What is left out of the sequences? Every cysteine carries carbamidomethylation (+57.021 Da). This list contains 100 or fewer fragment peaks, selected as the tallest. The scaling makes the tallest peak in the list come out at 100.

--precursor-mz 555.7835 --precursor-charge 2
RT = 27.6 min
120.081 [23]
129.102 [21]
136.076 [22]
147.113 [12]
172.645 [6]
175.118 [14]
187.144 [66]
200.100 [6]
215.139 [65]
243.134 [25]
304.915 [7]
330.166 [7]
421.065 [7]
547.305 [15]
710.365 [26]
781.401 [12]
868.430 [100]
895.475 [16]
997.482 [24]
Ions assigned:
mz,ion
175.118,y1
547.305,y4
710.365,y5
781.401,y6
868.430,y7
997.482,y8
243.134,b2
330.166,b3
215.139,a2
136.076,imm(Y)
Best match: LESAYMQLR - confident, 99%
PTMs: none | Matched intensity: 66% | Bond coverage: 6 of 8 | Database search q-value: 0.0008

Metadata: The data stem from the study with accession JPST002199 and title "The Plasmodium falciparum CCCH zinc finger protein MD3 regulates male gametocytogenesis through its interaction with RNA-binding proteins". Digested with trypsin. Fragmentation used: HCD.